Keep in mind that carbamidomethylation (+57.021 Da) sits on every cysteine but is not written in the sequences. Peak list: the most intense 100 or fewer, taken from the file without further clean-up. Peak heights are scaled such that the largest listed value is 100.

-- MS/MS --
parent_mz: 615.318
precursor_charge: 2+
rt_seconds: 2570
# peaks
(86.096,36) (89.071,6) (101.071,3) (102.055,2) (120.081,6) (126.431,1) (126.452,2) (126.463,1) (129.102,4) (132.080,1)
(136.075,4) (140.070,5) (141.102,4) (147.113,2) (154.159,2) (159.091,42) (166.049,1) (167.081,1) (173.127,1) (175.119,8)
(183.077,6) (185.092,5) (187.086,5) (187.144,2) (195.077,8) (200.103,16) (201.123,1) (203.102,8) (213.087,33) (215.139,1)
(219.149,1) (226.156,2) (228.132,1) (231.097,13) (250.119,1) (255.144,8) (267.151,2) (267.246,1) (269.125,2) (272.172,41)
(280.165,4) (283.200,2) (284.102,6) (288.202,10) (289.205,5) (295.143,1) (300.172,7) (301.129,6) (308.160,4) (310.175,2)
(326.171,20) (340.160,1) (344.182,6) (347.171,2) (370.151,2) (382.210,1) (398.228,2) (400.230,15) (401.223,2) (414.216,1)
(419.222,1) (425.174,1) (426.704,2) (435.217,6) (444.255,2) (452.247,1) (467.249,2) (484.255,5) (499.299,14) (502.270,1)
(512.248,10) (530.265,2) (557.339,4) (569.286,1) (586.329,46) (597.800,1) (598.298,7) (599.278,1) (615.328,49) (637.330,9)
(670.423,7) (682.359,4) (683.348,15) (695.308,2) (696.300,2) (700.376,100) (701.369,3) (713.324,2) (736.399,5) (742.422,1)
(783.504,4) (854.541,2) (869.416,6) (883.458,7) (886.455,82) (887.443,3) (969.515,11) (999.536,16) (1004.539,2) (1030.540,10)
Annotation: 175.119 -> y1 +R, 272.172 -> y2 +P, 400.230 -> y3 +Q, 499.299 -> y4 +V, 586.329 -> y5 +S, 700.376 -> y6 +N, 886.455 -> y7 +W, 999.536 -> y8 +L, 231.097 -> b2 +ET, 344.182 -> b3 +L, 530.265 -> b4 +W, 255.144 -> y2-NH3, 682.359 -> y6-H2O, 683.348 -> y6-NH3, 869.416 -> y7-NH3, 435.217 -> y7-NH3^2+, 213.087 -> b2-H2O, 326.171 -> b3-H2O, 512.248 -> b4-H2O, 713.324 -> b6-H2O, 102.055 -> a1, 203.102 -> a2, 187.144 -> int. TL-CO, 215.139 -> int. TL, 228.132 -> int. VQ, 300.172 -> int. LW, 301.129 -> int. WN, 414.216 -> int. LWN, 86.096 -> imm L/I, 101.071 -> imm Q, 159.091 -> imm W
Putative peptide: ETLWNSVQPR (prob. 0.99)
Chemical formula: C54H84N16O17; Intensity explained: 66%; Bonds covered: 8 of 9; Protein match: Dynein heavy chain, cytoplasmic (SMACR_00761, A0A8S9A2I0); Protein positions: 1390-1399; Taxon: Sordaria macrospora; Observed mass: 1228.621 Da; Stretches of unproven order: E1-T2
Likely also present: AQFFVGQAAYK, 2+, precursor 615.32. Ions: 147.113 -> y1, 200.103 -> b2, 310.175 -> y2, 347.171 -> b3, 452.247 -> y4, 637.330 -> y6, 736.399 -> y7, 1030.540 -> y9

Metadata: The sample analysed here came from Sordaria macrospora. Conditions of this sample: strain: R19027 (wild type); genotype: wild type; genome: PRJNA391581; material: mycelium; time: 7 days; medium: BMM liquid medium; method: trypsin digestion, pH 8. Peptides were generated by digestion with trypsin.